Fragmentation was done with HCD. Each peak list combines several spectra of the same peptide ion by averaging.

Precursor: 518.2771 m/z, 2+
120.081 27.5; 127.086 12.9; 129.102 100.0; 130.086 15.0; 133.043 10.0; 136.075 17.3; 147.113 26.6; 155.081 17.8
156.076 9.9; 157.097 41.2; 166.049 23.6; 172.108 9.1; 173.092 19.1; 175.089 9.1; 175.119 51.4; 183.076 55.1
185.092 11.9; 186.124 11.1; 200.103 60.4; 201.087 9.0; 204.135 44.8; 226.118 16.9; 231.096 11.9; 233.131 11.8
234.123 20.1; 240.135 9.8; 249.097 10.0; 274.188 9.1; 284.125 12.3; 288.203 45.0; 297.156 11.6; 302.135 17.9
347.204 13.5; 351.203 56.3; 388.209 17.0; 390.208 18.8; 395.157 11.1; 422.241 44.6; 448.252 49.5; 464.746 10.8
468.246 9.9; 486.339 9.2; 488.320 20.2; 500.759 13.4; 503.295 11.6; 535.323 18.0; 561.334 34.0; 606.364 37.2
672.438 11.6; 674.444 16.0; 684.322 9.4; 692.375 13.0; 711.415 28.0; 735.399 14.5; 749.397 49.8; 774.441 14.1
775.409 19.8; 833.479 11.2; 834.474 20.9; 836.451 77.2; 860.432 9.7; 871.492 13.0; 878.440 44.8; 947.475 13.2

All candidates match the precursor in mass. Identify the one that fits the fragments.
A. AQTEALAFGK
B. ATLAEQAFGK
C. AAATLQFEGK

The answer is AQTEALAFGK, option A.

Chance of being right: 99%
Annotated peaks: 120.081 = imm. F, 129.102 = y1-H2O, 130.086 = y1-NH3, 147.113 = y1, 172.108 = a2, 183.076 = b2-NH3, 186.124 = y2-H2O, 200.103 = b2, 204.135 = y2, 284.125 = b3-NH3, 302.135 = int. TEA, 351.203 = y3, 422.241 = y4, 535.323 = y5, 606.364 = y6, 735.399 = y7, 836.451 = y8, 947.475 = y9-NH3